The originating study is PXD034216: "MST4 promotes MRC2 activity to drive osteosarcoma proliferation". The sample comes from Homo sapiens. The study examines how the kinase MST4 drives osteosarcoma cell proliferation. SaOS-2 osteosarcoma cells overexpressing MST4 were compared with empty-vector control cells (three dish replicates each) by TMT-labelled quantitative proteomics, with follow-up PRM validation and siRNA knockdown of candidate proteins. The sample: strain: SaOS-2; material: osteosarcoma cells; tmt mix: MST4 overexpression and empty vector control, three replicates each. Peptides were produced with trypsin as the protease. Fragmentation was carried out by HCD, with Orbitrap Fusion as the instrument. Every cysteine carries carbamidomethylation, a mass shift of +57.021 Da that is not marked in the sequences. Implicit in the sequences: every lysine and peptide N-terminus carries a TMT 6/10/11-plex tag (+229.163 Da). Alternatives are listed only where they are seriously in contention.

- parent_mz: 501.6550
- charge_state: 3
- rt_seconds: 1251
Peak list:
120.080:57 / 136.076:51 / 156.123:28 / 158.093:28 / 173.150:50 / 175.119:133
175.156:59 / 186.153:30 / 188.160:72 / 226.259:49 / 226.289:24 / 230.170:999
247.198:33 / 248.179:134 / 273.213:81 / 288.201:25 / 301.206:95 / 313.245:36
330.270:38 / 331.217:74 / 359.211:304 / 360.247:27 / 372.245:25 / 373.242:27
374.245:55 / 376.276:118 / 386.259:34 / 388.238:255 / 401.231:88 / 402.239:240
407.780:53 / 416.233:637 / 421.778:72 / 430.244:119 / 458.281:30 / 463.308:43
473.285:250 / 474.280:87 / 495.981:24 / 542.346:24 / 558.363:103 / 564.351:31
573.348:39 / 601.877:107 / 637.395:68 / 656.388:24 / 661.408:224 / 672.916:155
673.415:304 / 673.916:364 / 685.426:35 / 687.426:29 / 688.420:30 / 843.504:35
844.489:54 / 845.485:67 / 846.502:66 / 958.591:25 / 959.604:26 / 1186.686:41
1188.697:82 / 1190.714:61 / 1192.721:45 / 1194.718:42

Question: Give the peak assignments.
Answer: 376.276 [y1 +K] | 463.308 [y2 +S] | 564.351 [y3 +T] | 661.408 [y4 +P] | 558.363 [y6++ +PK] | 601.877 [y7++ +S] | 301.206 [b1 +A] | 388.238 [b2 +S] | 421.778 [b4++ +PK] | 273.213 [a1] | 360.247 [a2] | 495.981 [precursor-NH3+++] | 230.170 [cleaved tag]

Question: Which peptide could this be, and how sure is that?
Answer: {"ASPKPTSK": "very strong"}

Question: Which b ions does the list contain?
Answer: b1, b2 and b4.

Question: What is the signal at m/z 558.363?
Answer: For m/z 558.363, the assignment is y6++: the last 6 residues (PKPTSK), charge 2+.

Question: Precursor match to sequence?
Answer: We calculate m/z 501.6552, so the error is -0.3 ppm.

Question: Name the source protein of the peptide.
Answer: Signal-induced proliferation-associated 1-like protein 1 (SIPA1L1, O43166), residues 1527 to 1534.